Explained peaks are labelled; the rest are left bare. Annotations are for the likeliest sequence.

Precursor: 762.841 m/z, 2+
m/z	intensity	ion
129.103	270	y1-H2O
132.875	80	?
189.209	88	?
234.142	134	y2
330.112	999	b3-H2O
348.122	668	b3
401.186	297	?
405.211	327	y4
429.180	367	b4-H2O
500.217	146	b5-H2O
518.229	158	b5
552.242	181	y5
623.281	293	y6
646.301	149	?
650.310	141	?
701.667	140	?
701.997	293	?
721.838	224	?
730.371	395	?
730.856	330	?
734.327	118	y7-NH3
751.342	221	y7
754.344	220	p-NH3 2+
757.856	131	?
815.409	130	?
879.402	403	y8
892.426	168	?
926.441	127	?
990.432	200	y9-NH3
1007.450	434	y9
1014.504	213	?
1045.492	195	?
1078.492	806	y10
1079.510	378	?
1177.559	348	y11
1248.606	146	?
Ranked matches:
  EAM[Oxidation]VAQQQAM[Oxidation]GNSK - 99%
Molecular formula: C59H101N19O24S2
Calculated mass: 1523.6708 Da

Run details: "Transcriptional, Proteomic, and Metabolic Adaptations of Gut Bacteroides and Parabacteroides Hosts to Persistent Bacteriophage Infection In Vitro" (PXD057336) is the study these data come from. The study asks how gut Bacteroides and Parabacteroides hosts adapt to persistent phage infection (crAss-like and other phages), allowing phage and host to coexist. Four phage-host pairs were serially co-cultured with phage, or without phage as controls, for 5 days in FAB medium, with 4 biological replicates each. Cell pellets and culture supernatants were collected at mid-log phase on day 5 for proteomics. The peptides come from proteins digested with trypsin. Data were collected with HCD fragmentation on Orbitrap Exploris 480.